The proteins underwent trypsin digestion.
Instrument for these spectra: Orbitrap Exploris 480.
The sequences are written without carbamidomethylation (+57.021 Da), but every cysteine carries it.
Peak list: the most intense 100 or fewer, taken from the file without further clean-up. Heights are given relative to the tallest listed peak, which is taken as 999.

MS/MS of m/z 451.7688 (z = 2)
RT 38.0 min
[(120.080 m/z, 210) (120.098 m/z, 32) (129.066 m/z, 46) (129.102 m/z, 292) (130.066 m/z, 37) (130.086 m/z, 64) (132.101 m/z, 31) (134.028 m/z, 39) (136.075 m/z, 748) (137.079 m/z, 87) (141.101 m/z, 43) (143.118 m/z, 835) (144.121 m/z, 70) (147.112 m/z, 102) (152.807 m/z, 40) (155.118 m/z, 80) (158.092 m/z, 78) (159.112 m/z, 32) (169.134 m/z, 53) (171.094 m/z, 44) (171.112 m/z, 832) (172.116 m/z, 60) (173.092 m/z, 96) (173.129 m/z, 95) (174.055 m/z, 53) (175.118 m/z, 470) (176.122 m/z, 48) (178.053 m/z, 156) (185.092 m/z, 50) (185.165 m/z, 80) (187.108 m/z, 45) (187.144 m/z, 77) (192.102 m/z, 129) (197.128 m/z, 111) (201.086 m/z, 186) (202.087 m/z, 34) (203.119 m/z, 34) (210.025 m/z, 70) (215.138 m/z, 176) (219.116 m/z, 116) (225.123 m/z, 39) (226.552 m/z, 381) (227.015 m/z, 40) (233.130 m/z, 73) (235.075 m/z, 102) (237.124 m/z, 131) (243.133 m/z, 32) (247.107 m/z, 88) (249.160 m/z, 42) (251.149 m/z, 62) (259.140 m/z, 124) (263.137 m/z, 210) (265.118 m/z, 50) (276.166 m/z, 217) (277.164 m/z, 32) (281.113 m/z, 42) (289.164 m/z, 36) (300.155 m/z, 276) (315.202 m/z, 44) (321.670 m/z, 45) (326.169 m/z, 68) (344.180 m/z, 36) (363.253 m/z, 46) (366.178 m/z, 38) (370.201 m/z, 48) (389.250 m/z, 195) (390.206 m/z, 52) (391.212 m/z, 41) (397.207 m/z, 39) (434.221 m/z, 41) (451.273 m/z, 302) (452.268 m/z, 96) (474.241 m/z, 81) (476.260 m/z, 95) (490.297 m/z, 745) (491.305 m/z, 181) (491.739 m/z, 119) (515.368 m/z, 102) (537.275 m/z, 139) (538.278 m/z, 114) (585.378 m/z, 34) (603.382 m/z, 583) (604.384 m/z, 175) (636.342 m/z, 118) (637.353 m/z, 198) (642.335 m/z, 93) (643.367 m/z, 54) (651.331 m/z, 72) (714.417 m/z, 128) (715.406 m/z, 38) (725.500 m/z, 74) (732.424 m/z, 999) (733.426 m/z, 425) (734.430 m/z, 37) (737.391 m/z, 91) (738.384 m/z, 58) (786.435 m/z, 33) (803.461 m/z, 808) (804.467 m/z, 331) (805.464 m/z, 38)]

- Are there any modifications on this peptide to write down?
  No, none to report.

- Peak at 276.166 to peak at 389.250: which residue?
  Delta = 113.084; match: leucine or isoleucine (L/I) (residue mass 113.084).

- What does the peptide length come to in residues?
  Residue count: 8.

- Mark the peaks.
  y6 732.424, a2 143.118, b2 171.112, y7 803.461, y4 490.297, y5 603.382, y1 175.118, y6 isotope 733.426, y7 isotope 804.467, b3 300.155, y2 276.166, y3 389.250, int. AE 201.086, int. IT 215.138, y5 isotope 604.384, y6-H2O 714.417, y2-NH3 259.140, int. IT-H2O 197.128, int. AE-CO 173.092, y1-NH3 158.092, int. IT-CO 187.144, a2 isotope 144.121, int. EIT-H2O 326.169, b2 isotope 172.116, y1 isotope 176.122, int. EI-H2O 225.123, y7 2nd isotope 805.464, y6 2nd isotope 734.430, int. EIT 344.180, int. AE isotope 202.087, y7-NH3 786.435, int. EI 243.133

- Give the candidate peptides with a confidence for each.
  {"VAEITITR": "99%"}

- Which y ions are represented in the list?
  y1, y2, y3, y4, y5, y6 and y7.